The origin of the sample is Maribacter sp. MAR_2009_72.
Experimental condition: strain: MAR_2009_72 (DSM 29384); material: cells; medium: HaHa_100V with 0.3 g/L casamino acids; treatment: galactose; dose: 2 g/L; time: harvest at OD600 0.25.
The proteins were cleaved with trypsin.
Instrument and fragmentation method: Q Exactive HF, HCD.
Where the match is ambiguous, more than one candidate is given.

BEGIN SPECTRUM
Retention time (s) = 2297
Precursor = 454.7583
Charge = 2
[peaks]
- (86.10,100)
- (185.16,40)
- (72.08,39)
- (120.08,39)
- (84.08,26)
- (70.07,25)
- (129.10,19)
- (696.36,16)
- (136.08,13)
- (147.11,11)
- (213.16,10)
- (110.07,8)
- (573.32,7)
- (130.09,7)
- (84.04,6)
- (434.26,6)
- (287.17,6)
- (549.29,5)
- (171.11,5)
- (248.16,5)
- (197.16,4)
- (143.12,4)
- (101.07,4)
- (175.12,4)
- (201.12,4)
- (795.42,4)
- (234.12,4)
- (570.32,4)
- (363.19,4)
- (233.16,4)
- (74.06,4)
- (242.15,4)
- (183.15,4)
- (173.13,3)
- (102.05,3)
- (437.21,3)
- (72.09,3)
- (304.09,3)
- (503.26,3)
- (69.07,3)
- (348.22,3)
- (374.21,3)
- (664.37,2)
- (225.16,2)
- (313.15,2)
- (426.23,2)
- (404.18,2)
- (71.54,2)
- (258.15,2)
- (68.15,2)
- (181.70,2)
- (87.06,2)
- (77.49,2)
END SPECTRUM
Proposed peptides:
- IVFN[Deamidated]SVTK: firm
Modified residues: deamidation on N4 | Chemical formula: C42H69N9O13 | Precursor mass error: +0.6 ppm | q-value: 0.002 | Observed mass: 907.502 Da
Annotation:
m/z 72.08: immonium V
m/z 74.06: immonium T
m/z 84.08: immonium K-NH3
m/z 86.10: immonium L/I
m/z 120.08: immonium F
m/z 129.10: y1-H2O
m/z 130.09: y1-NH3
m/z 147.11: y1
m/z 173.13: internal VT-CO
m/z 185.16: a2
m/z 201.12: internal VT
m/z 213.16: b2
m/z 248.16: y2
m/z 434.26: y4
m/z 549.29: y5
m/z 696.36: y6
m/z 795.42: y7